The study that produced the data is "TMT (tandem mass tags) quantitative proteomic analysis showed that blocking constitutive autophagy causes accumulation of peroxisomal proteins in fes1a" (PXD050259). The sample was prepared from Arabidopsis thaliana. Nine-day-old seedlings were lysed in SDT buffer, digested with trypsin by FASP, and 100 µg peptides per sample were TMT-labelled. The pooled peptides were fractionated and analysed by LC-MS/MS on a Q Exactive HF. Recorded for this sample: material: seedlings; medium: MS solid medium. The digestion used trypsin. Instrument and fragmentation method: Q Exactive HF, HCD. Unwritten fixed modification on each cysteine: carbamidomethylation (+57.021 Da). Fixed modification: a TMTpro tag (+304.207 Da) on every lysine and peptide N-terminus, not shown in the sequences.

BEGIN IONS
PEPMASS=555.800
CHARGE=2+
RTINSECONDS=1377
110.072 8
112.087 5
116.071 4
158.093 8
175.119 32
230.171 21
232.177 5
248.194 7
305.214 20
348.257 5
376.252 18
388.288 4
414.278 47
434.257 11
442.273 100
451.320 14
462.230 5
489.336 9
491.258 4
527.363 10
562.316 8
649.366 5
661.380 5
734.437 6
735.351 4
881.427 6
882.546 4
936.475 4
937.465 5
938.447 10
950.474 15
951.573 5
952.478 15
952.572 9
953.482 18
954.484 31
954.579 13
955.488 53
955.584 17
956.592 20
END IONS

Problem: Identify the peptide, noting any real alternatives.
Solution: ALCTGER
Assignment confidence: 95%

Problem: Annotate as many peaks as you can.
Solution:
- 112.087: imm(R-NH3)
- 158.093: y1-NH3
- 175.119: y1
- 305.214: cleaved tag
- 348.257: a1
- 376.252: b1
- 462.230: y4
- 489.336: b2
- 649.366: b3
- 735.351: y6
- 936.475: b6

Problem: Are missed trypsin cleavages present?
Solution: Zero missed sites.

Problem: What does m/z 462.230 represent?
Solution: Identity of m/z 462.230: y4 - the last 4 residues (TGER), charge 1+.

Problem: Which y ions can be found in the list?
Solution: y1, y4 and y6.

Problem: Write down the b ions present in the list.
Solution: b1, b2, b3 and b6.